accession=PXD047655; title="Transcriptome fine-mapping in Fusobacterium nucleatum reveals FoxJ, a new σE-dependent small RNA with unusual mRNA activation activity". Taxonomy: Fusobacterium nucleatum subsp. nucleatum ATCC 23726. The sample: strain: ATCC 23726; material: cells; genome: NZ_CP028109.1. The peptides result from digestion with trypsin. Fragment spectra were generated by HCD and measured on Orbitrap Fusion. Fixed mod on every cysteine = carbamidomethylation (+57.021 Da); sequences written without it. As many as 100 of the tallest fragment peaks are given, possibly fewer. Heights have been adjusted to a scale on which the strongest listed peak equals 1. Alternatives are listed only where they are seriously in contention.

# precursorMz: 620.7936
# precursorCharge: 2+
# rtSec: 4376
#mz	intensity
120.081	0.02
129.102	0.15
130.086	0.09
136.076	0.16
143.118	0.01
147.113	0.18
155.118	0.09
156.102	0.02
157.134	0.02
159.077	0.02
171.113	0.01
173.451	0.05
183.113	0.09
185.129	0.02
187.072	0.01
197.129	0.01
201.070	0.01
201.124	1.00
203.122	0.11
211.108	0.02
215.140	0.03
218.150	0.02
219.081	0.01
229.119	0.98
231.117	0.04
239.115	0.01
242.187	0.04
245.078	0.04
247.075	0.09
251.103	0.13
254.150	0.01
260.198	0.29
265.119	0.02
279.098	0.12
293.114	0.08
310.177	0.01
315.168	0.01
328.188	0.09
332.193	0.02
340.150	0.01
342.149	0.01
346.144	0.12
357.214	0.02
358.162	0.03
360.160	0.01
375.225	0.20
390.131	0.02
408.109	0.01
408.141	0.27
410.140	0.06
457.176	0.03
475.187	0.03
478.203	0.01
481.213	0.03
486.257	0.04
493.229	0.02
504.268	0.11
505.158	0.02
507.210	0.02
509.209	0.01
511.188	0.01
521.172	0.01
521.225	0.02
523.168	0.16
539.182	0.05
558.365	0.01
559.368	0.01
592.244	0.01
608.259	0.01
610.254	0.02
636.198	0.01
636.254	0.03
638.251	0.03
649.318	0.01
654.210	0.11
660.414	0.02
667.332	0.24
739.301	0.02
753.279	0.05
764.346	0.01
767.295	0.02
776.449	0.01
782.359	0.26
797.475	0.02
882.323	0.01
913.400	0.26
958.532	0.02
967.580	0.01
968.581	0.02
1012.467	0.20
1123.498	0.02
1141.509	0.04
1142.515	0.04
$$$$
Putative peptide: VEVMDYEDLK
How sure: 99%
Modifications: none | Molecular formula: C54H85N11O20S | Explained intensity: 84% | Bond coverage: 9 of 9 | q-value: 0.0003 | Order not fixed by the main ion series: none
Assignments:
y1-H2O	129.102
y1-NH3	130.086
imm. Y	136.076
y1	147.113
a2	201.124
internal VM-CO	203.122
b2-H2O	211.108
internal MD-CO	219.081
b2	229.119
internal VM	231.117
y2-H2O	242.187
internal ED	245.078
internal MD	247.075
internal DY-CO	251.103
y2	260.198
internal YE-CO	265.119
internal DY	279.098
internal YE	293.114
b3-H2O	310.177
b3	328.188
internal EDL-H2O	340.150
internal EVM-H2O	342.149
internal VMD	346.144
y3-H2O	357.214
internal EDL	358.162
internal EVM	360.160
y3	375.225
internal DYE-H2O	390.131
internal DYE	408.141
internal MDY	410.140
internal EVMD	475.187
y4-H2O	486.257
y4	504.268
internal VMDY	509.209
internal YEDL	521.225
internal DYED	523.168
internal MDYE	539.182
y5-H2O	649.318
y5	667.332
y6-H2O	764.346
y6	782.359
y7	913.400
y8	1012.467
y9-H2O	1123.498
y9	1141.509
y9 isotope	1142.515